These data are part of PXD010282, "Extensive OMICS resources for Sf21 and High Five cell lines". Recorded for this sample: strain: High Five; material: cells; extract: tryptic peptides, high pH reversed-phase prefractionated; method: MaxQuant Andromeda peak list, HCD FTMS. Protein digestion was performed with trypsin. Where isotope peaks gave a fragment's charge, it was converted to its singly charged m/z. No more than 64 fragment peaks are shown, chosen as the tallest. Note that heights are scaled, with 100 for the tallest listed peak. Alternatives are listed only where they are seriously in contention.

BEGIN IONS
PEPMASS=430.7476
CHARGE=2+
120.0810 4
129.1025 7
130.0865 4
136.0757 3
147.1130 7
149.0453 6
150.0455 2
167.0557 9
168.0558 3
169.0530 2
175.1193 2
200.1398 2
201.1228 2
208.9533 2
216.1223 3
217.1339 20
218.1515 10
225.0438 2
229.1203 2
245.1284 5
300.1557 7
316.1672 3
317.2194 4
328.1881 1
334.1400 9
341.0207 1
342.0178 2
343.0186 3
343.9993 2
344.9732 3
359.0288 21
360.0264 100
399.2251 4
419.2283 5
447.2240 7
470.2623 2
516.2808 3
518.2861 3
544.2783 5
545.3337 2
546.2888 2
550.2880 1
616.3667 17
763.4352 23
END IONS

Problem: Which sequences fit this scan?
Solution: PFADLVAK, probability 99%

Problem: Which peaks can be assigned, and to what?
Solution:
* 120.0810 = Imm-F
* 129.1025 = y1-H2O
* 130.0865 = y1-NH3
* 147.1130 = y1
* 200.1398 = y2-H2O
* 201.1228 = y2-NH3
* 217.1339 = a2
* 218.1515 = y2
* 245.1284 = b2
* 300.1557 = int ADL
* 316.1672 = b3
* 317.2194 = y3
* 328.1881 = int DLV
* 334.1400 = int FAD
* 399.2251 = int ADLV
* 447.2240 = int FADL
* 516.2808 = a5
* 544.2783 = b5
* 545.3337 = y5
* 616.3667 = y6
* 763.4352 = y7

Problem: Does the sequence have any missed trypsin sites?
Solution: There are none.

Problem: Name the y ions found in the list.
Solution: y1, y2, y3, y5, y6 and y7.

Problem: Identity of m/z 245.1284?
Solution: The peak at m/z 245.1284 is the ion b2, which here means the first 2 residues (PF), charge 1+.